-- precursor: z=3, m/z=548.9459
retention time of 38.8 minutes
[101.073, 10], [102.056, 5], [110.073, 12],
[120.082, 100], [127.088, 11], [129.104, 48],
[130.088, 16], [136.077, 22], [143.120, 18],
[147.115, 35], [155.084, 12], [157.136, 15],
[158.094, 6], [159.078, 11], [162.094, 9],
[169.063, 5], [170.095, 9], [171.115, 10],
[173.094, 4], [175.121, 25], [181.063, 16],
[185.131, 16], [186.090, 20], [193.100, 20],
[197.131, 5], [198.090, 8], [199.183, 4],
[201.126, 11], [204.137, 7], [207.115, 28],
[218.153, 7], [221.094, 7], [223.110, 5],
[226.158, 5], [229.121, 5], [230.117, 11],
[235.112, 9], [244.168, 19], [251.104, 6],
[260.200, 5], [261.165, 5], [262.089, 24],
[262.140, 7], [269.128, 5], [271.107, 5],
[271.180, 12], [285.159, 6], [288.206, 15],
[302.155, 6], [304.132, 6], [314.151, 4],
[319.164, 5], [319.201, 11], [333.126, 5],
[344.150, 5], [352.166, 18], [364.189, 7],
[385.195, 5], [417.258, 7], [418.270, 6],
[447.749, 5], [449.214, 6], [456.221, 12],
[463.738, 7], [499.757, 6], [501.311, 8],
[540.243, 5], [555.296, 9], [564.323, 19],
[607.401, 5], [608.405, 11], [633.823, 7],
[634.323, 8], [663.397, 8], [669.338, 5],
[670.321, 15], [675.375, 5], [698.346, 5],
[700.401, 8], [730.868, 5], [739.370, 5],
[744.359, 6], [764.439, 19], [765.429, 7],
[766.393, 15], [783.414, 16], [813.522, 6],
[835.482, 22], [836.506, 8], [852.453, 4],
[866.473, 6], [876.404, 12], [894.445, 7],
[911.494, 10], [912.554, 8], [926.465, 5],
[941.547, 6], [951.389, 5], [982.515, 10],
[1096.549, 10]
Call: FSGGSINAQIDVHDGK - 99%
Molecular formula: C70H109N21O25
Calculated monoisotopic mass: 1643.7903 Da
Cleavages seen: 10 of 15
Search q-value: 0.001
Taxon: Leuconostoc gelidum
Observed mass: 1643.816 Da
Residues the ladder does not order: F1-S2, G3-I6, A8-Q9
Ion assignments: imm(Q) = 101.073 | imm(H) = 110.073 | imm(F) = 120.082 | y1-H2O = 129.104 | y1-NH3 = 130.088 | y1 = 147.115 | y2 = 204.137 | a2 = 207.115 | b2 = 235.112 | internal NAQ = 314.151 | y3 = 319.164 | internal DVH = 352.166 | y4 = 456.221 | y5 = 555.296 | y6 = 670.321 | y7-NH3 = 766.393 | y7 = 783.414 | y8-NH3 = 894.445 | y9 = 982.515 | y10 = 1096.549
Apparently also in the isolation window: NM[Oxidation]ATVFGNVK, charge 2, m/z 548.78; its peaks: b2 = 262.089 | b3 = 333.126 | y5 = 564.323 | y7 = 764.439 | y8 = 835.482

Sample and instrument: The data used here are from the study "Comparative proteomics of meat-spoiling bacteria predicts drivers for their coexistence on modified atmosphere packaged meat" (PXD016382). Sample conditions: material: bacterial cells; medium: meat simulation medium; time: exponential growth phase. Enzyme: trypsin. Setup: Q Exactive HF-X, HCD.